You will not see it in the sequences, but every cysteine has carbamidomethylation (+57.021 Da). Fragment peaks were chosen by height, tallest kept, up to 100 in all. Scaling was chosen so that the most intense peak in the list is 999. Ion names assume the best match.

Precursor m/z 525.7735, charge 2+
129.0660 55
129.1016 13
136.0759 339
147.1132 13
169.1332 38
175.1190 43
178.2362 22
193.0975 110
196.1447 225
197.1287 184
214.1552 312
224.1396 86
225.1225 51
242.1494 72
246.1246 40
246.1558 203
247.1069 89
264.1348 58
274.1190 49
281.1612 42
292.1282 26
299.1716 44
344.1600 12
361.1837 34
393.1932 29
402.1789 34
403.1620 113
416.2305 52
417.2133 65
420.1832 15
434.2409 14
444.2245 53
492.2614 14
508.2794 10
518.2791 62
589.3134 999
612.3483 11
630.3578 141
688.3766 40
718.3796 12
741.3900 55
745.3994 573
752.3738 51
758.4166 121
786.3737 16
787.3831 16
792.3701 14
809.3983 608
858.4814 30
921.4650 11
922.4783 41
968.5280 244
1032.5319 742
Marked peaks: 136.0759 is imm Y, 169.1332 is int. PV-CO, 175.1190 is y1, 197.1287 is int. PV, 214.1552 is a2, 224.1396 is b2-H2O, 225.1225 is b2-NH3, 242.1494 is b2, 246.1558 is y2, 281.1612 is b3-H2O, 299.1716 is b3, 393.1932 is y3, 417.2133 is int. GYPV, 444.2245 is b4-H2O, 492.2614 is y4, 589.3134 is y5, 688.3766 is y6-CH4SO, 741.3900 is b7-CH4SO, 745.3994 is y7-CH4SO, 752.3738 is y6, 787.3831 is b7-H2O, 792.3701 is y7-NH3, 809.3983 is y7, 858.4814 is y8-CH4SO, 922.4783 is y8
Proposed sequence: QIGYPVM(+15.99)AR - 0.99
Modifications: oxidation on M7 | Calculated monoisotopic mass: 1049.5328 Da | Precursor error: -0.3 ppm | Explained intensity: 63% | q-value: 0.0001 | Observed mass: 1049.532 Da | Order taken from the database: none

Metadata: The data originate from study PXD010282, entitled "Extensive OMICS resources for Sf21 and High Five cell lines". The study covers Spodoptera frugiperda and Trichoplusia ni. The sample: strain: High Five; material: cells; extract: tryptic peptides, high pH reversed-phase prefractionated; method: MaxQuant Andromeda peak list, HCD FTMS. Digestion enzyme: trypsin. The software merged each recognised isotope cluster into one peak at charge 1.